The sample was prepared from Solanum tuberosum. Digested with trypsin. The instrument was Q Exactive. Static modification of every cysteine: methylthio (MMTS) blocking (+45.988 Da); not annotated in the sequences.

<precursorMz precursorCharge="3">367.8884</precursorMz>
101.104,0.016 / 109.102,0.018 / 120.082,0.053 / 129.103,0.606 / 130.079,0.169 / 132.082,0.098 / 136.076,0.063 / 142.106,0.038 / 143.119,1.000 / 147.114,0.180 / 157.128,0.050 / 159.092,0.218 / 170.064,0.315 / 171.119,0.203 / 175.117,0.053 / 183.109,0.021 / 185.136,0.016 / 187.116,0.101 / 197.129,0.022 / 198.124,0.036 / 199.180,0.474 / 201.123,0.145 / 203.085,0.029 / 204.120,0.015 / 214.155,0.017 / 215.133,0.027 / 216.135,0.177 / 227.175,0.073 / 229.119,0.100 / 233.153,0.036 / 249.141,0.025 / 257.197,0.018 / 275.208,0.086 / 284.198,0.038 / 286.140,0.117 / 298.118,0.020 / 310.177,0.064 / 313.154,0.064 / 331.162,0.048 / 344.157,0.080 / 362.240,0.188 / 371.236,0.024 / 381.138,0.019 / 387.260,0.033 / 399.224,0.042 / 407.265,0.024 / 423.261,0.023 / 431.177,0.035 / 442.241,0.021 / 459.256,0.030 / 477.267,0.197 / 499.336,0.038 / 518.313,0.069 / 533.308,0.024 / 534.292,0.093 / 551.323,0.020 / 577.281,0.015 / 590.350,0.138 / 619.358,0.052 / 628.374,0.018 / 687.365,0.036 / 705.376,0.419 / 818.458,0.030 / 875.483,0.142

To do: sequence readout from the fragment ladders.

The precursor at m/z 367.8884 with charge 3+ has a neutral mass of 1100.643 Da.

y ions read from the C-terminal end; the starting point is water plus a proton (19.018):
y1 147.114: +128.096 = K
y2 275.208: +128.094 = K
y3 362.240: +87.032 = S
y4 477.267: +115.027 = D
y5 590.350: +113.083 = L/I
y6 705.376: +115.026 = D
y7 818.458: +113.082 = L/I
y8 875.483: +57.025 = G
Step from the final y ion to the whole peptide (MH+): 226.17 = a mass that would fit L/I + L/I

The b-ion series, read from the N-terminus, with a start of 1.007 (one proton):
b2 227.175: +226.168 = a mass that would fit L/I + L/I
b3 284.198: +57.023 = G

From these steps alone: <gap 226.168>GLDLDSKK. Read L as L or I.

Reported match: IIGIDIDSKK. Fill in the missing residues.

226.168: II, 226.168 by calculation
The peptide's calculated mass is 1100.644 Da.

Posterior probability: 99%
Annotation: 129.103 y1-H2O | 199.180 a2 | 705.376 y6 | 477.267 y4 | 362.240 y3 | 147.114 y1 | 875.483 y8 | 590.350 y5 | 286.140 int(GID) | 275.208 y2 | 227.175 b2 | 313.154 int(DSK-H2O) | 331.162 int(DSK) | 399.224 int(IGID) | 284.198 b3 | 687.365 y6-H2O | 431.177 int(DIDS) | 818.458 y7 | 459.256 y4-H2O | 257.197 y2-H2O